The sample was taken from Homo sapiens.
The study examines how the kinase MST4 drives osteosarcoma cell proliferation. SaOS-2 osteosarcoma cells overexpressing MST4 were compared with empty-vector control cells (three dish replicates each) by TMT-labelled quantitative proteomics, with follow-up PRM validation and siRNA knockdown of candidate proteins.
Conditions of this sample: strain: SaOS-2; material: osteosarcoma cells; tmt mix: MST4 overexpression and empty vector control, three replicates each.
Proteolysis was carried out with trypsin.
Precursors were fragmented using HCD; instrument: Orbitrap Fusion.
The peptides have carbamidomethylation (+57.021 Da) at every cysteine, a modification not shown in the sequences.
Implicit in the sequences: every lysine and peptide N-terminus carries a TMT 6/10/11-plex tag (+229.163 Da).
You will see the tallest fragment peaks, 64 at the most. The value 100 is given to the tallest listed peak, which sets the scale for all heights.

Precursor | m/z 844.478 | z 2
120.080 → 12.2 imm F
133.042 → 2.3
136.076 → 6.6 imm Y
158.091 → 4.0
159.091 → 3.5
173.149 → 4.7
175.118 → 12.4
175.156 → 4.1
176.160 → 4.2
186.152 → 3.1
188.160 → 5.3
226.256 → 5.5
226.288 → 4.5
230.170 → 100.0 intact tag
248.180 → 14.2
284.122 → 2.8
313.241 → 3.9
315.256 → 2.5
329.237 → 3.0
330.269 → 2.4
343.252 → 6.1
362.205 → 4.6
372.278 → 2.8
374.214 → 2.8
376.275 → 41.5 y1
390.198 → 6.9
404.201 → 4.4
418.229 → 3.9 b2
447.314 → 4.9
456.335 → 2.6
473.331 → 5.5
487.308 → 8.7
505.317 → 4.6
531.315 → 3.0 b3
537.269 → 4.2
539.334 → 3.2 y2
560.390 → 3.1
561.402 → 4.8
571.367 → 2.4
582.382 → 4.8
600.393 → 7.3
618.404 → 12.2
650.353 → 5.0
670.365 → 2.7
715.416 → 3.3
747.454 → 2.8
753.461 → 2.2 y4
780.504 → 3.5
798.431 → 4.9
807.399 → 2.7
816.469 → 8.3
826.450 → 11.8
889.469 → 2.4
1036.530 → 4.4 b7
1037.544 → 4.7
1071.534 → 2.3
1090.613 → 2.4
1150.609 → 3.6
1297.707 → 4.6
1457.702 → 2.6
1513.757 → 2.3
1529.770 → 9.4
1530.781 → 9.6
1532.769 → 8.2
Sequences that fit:
  MGIFQETLYK (80%)
Measured neutral mass: 1686.941 Da